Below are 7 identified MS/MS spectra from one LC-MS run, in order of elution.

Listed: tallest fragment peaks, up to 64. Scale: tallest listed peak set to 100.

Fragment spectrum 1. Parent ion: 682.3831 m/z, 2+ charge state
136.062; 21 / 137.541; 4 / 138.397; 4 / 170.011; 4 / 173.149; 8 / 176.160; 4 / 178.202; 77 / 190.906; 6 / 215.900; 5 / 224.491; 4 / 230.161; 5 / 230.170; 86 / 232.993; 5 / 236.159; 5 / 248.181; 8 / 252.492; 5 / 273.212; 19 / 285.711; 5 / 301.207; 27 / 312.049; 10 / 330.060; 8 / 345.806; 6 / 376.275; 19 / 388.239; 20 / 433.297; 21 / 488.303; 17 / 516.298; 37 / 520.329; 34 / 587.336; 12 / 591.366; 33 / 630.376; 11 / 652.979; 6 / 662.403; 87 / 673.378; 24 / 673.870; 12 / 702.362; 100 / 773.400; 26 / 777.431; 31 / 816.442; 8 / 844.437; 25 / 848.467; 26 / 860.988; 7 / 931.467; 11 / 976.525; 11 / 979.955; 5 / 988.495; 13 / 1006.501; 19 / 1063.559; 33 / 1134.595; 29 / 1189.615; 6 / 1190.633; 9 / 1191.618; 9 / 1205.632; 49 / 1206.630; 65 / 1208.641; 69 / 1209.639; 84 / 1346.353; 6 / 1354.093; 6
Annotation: 230.170 [intact tag] | 273.212 [a1] | 301.207 [b1] | 376.275 [y1] | 388.239 [b2] | 433.297 [y2] | 488.303 [a3] | 516.298 [b3] | 520.329 [y3] | 587.336 [b4] | 591.366 [y4] | 662.403 [y5] | 673.378 [parent-H2O^2] | 673.870 [parent-NH3^2] | 702.362 [b5] | 773.400 [b6] | 777.431 [y6] | 816.442 [a7] | 844.437 [b7] | 848.467 [y7] | 931.467 [b8] | 976.525 [y8] | 988.495 [b9] | 1063.559 [y9]
Ranking:
* [TMT6plex]-ASQADAASGK[TMT6plex] [firm, 99%]
Bonds covered: 9 of 9
From protein: D-beta-hydroxybutyrate dehydrogenase, mitochondrial (Bdh1, Q80XN0)
Location: 47-56
Order not fixed by the main ion series: none

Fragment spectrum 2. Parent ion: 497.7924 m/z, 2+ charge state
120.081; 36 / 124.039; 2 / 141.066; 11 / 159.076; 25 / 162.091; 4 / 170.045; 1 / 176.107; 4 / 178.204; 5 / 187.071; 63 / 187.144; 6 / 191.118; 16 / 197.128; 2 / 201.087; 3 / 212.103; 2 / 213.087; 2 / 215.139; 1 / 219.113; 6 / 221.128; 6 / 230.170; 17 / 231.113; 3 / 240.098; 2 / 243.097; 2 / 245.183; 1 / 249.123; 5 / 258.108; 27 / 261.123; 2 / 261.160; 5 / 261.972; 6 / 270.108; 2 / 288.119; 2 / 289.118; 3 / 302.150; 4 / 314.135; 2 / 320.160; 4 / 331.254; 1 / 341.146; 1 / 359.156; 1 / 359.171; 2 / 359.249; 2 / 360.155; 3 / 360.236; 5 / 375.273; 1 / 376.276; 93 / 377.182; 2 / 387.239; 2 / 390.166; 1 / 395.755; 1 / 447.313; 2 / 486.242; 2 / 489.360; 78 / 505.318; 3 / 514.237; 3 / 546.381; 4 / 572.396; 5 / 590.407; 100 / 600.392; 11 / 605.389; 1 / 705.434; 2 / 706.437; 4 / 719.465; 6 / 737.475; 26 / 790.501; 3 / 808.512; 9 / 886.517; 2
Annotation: 120.081 [imm(F)] | 159.076 [a2] | 187.071 [b2] | 187.144 [TL-CO internal] | 191.118 [AF-CO internal] | 197.128 [TL-H2O internal] | 201.087 [EA internal] | 215.139 [TL internal] | 219.113 [AF internal] | 221.128 [FT-CO internal] | 230.170 [intact tag] | 231.113 [FT-H2O internal] | 240.098 [b3-H2O] | 249.123 [FT internal] | 258.108 [b3] | 302.150 [AFT-H2O internal] | 320.160 [AFT internal] | 359.249 [y1-NH3] | 360.236 [y4-H2O^2] | 376.276 [y1] | 395.755 [y5-H2O^2] | 489.360 [y2] | 572.396 [y3-H2O] | 590.407 [y3] | 719.465 [y4-H2O] | 737.475 [y4] | 790.501 [y5-H2O] | 808.512 [y5]
Ranking:
* GEAFTLK[TMT6plex] [firm, 98%]
Bonds covered: 5 of 6
Order not fixed by the main ion series: G1-E2

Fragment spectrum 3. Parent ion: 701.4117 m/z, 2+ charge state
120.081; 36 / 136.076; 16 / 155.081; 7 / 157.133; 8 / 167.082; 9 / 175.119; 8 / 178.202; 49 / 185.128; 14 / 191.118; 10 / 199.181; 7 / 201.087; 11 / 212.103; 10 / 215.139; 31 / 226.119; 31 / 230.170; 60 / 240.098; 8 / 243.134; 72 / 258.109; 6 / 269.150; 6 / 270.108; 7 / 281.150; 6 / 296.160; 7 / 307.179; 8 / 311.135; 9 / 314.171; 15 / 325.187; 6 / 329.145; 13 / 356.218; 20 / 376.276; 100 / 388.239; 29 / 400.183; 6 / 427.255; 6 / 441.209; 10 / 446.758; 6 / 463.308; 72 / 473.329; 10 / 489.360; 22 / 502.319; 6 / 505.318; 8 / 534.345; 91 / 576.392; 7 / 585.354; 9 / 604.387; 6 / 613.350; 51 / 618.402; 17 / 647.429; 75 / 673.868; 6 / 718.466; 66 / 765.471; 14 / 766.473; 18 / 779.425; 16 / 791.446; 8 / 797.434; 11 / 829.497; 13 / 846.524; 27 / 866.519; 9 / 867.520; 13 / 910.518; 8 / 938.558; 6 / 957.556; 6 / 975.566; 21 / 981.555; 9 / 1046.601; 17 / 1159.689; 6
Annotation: 157.133 [LA-CO internal] | 185.128 [LA internal] | 201.087 [AE internal] | 215.139 [a2] | 230.170 [intact tag] | 240.098 [EQ-H2O internal] | 243.134 [b2] | 258.109 [EQ internal] | 296.160 [ELA-H2O internal] | 311.135 [AEQ-H2O internal] | 314.171 [ELA internal] | 329.145 [AEQ internal] | 356.218 [b3] | 376.276 [y1] | 400.183 [AEQA internal] | 427.255 [b4] | 463.308 [y2] | 534.345 [y3] | 647.429 [y4] | 718.466 [y5] | 829.497 [y6-NH3] | 846.524 [y6] | 957.556 [y7-H2O] | 975.566 [y7] | 1046.601 [y8] | 1159.689 [y9]
Ranking:
* LELAEQALASK[TMT6plex] [firm, 99%]
Bonds covered: 9 of 10
From protein: Optineurin (Optn, Q8K3K8)
Location: 433-443
Order not fixed by the main ion series: L1-E2

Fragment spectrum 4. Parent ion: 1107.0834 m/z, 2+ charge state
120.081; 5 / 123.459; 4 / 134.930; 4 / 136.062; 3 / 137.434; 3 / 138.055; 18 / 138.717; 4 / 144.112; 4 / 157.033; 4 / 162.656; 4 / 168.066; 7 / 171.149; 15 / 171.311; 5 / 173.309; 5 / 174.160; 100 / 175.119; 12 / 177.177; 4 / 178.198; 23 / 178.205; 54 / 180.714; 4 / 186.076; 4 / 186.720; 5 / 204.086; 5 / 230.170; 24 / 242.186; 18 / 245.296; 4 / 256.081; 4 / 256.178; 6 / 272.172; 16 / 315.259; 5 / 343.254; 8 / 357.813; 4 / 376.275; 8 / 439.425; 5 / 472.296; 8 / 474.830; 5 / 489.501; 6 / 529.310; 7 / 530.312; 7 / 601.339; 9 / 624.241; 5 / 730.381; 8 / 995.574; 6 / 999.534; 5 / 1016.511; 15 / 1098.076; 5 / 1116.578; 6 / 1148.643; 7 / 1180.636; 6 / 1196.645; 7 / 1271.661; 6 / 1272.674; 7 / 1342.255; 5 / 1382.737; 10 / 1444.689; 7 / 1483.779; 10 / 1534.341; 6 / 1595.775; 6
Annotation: 120.081 [imm(F)] | 175.119 [y1] | 230.170 [intact tag] | 315.259 [a1] | 343.254 [b1] | 472.296 [b2] | 529.310 [y5] | 530.312 [y5 13C] | 601.339 [b3] | 730.381 [b4] | 1016.511 [b7] | 1098.076 [parent-NH3^2] | 1196.645 [y11] | 1271.661 [b10] | 1272.674 [b10 13C]
Ranking:
* [TMT6plex]-LEEETGQVVGFHQPGSIR as its M+1 isotope [good, 90%]
Bonds covered: 8 of 17
From protein: Dimethylglycine dehydrogenase, mitochondrial (Dmgdh, Q9DBT9)
Location: 112-129
Order not fixed by the main ion series: T5-Q7, V8-G10, F11-Q13, P14-I17

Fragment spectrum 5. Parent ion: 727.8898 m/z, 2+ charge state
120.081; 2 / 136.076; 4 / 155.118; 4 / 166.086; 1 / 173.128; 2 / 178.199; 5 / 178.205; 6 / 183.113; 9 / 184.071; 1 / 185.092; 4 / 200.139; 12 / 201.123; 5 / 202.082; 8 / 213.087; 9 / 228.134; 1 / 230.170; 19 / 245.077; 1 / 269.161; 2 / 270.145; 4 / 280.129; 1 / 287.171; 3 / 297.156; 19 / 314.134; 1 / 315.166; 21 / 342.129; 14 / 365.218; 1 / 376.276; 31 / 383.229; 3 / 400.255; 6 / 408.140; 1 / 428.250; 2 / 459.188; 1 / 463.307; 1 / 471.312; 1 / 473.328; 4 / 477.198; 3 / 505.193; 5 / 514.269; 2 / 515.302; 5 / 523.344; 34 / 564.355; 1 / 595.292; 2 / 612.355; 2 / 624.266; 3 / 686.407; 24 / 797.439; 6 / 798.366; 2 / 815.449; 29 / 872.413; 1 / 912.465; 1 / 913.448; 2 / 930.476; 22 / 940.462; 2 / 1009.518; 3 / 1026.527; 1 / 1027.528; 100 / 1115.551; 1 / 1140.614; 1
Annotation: 120.081 [imm(F)] | 136.076 [imm(Y)] | 173.128 [a2] | 183.113 [b2-H2O] | 184.071 [SN-H2O internal] | 185.092 [PD-CO internal] | 200.139 [NI-CO internal] | 201.123 [b2] | 202.082 [SN internal] | 213.087 [PD internal] | 228.134 [NI internal] | 230.170 [intact tag] | 245.077 [DE internal] | 287.171 [a3] | 297.156 [b3-H2O] | 315.166 [b3] | 342.129 [PDE internal] | 376.276 [y1] | 400.255 [a4] | 408.140 [DEY internal] | 428.250 [b4] | 505.193 [PDEY internal] | 514.269 [y6^2] | 523.344 [y2] | 686.407 [y3] | 797.439 [y4-H2O] | 815.449 [y4] | 912.465 [y5-H2O] | 913.448 [y5-NH3] | 930.476 [y5] | 1009.518 [y6-H2O] | 1027.528 [y6] | 1140.614 [y7]
Ranking:
* ISNIPDEYFK[TMT6plex] [firm, 99%]
Bonds covered: 8 of 9
From protein: Lumican (Lum, P51885)
Location: 217-226
Order not fixed by the main ion series: I1-S2

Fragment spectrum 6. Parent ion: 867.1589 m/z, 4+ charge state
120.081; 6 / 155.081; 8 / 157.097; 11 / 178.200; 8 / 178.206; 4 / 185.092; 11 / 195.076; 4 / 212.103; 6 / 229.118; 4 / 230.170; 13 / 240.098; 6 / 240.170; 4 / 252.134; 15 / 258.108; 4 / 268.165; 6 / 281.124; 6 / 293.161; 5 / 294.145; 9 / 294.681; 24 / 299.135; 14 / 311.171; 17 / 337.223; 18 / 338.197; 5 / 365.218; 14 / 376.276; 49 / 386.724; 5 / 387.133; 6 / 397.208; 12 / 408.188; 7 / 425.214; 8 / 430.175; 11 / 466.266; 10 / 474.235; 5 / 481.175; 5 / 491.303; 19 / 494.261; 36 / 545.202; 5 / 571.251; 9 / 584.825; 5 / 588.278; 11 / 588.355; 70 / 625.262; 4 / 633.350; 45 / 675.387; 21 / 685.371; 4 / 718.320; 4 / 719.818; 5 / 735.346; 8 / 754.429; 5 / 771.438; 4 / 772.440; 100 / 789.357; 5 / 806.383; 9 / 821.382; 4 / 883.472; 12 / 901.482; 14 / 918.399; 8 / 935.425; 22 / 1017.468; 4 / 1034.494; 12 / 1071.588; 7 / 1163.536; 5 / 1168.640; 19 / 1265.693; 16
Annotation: 120.081 [imm(F)] | 155.081 [PG internal] | 157.097 [PS-CO internal] | 185.092 [PS internal] | 195.076 [b2-NH3] | 212.103 [b2] | 229.118 [EV internal] | 230.170 [intact tag] | 240.098 [EQ-H2O internal] | 252.134 [PPG internal] | 258.108 [EQ internal] | 268.165 [PGI internal] | 281.124 [PSN-H2O internal] | 293.161 [b3-H2O] | 294.145 [b3-NH3] | 294.681 [y3^2] | 299.135 [PSN internal] | 311.171 [b3] | 338.197 [y4^2] | 365.218 [PPGI internal] | 376.276 [y1] | 386.724 [y5^2] | 397.208 [PGIE internal] | 408.188 [b4-NH3] | 425.214 [b4] | 430.175 [PSNM internal] | 474.235 [PVNY internal] | 481.175 [M[Oxidation]AFD internal] | 491.303 [y2] | 494.261 [PPGIE internal] | 571.251 [b5-NH3] | 584.825 [y9^2] | 588.278 [b5] | 588.355 [y3] | 633.350 [y10^2] | 675.387 [y4] | 718.320 [b6-NH3] | 735.346 [b6] | 754.429 [y5-H2O] | 772.440 [y5] | 789.357 [b7-NH3] | 806.383 [b7] | 883.472 [y6-H2O] | 901.482 [y6] | 918.399 [b8-NH3] | 935.425 [b8] | 1017.468 [b9-NH3] | 1034.494 [b9] | 1071.588 [y8] | 1163.536 [b10] | 1168.640 [y9] | 1265.693 [y10]
Ranking:
* NPVNYFAEVEQM[Oxidation]AFDPSNMPPGIEPSPDK[TMT6plex] [good, 90%]
* NPVNYFAEVEQMAFDPSNM[Oxidation]PPGIEPSPDK[TMT6plex] [speculative, 10%]
Positional isomers that this scan does not fully resolve.
Bonds covered: 18 of 28
From protein: Catalase (Cat, P24270)
Location: 321-349
Order not fixed by the main ion series: N1-P2, Q11-M19, G22-I23

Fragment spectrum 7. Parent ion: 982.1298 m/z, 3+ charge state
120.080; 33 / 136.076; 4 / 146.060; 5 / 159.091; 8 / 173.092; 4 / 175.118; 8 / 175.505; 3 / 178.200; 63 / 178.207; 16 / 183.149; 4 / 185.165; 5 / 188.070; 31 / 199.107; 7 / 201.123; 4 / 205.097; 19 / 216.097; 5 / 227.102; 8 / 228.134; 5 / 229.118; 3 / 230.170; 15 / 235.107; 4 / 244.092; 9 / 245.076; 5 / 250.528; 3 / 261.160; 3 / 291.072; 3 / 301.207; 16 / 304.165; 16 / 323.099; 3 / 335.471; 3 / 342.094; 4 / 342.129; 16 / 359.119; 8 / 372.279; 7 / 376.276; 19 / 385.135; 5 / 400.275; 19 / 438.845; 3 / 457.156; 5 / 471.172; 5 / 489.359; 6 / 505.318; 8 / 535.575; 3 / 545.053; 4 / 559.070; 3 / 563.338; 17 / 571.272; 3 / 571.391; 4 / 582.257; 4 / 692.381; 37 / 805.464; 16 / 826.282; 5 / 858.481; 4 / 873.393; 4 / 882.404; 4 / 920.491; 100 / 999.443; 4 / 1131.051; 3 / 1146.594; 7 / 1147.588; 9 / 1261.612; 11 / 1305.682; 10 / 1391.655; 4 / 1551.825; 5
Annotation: 120.080 [imm(F)] | 136.076 [imm(Y)] | 159.091 [imm(W)] | 199.107 [PE-CO internal] | 201.123 [LD-CO internal] | 205.097 [y1] | 216.097 [NE-CO internal] | 227.102 [PE internal] | 228.134 [IN internal] | 229.118 [LD internal] | 230.170 [intact tag] | 244.092 [NE internal] | 245.076 [ED internal] | 261.160 [FI internal] | 301.207 [b1] | 304.165 [y2] | 342.129 [DPE internal] | 359.119 [NED internal] | 372.279 [a2] | 400.275 [b2] | 457.156 [DPED internal] | 471.172 [PEDE internal] | 563.338 [b3] | 692.381 [b4] | 805.464 [b5] | 920.491 [b6] | 1146.594 [b8] | 1147.588 [b8 13C] | 1261.612 [b9]
Ranking:
* [TMT6plex]-AVYELDPEDESNNGFINEDFIVW [good, 90%]
Bonds covered: 10 of 22
From protein: Cell cycle control protein 50A (Tmem30a, Q8VEK0)
Location: 241-263
Order not fixed by the main ion series: P7-E8, E10-I21

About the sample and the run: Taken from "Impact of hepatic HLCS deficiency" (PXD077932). Sample species: Mus musculus. Proteins were proteolysed with trypsin. Instrument: Orbitrap Fusion Lumos (fragmentation by HCD).